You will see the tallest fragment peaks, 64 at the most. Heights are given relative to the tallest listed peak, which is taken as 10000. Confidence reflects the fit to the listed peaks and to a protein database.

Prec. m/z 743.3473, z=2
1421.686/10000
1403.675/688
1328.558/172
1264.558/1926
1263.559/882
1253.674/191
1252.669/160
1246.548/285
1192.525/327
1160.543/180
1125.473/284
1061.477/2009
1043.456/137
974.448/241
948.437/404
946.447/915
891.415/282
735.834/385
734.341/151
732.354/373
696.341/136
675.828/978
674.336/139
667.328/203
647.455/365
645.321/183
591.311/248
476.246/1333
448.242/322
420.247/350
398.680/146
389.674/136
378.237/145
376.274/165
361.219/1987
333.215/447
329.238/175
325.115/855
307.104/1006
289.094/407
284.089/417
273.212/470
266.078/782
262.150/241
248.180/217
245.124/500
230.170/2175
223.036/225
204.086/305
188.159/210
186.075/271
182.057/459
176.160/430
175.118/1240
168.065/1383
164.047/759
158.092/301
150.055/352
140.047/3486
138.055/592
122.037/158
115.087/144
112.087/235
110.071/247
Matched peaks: 175.118 -> y1 | 262.150 -> y2 | 361.219 -> y3 | 476.246 -> y4 | 891.415 -> y8 | 448.242 -> b2 | 1125.473 -> b8 | 158.092 -> y1-NH3 | 245.124 -> y2-NH3 | 974.448 -> y9-CH4SO | 1061.477 -> y10-CH4SO | 645.321 -> b4-CH4SO | 732.354 -> b5-CH4SO | 946.447 -> b7-CH4SO | 1160.543 -> b9-CH4SO | 333.215 -> a1 | 420.247 -> a2 | 734.341 -> precursor-H2O(2+) | 112.087 -> imm(R-NH3) | 230.170 -> cleaved tag
Potential peptides:
#1 (tmt)-MSM(ox)NSVDDVSR (0.80)
#2 (tmt)-M(ox)SMNSVDDVSR (0.15)
Positional isomers that this scan does not fully resolve.
Source protein: VWFA domain-containing protein (NEMVEDRAFT_v1g207953, A7S7E3) | Species: Nematostella vectensis

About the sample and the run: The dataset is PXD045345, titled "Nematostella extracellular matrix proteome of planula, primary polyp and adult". The material is from Nematostella vectensis. Recorded for this sample: material: decellularized mesoglea (extracellular matrix). Protein digestion was performed with trypsin. Run on Q Exactive.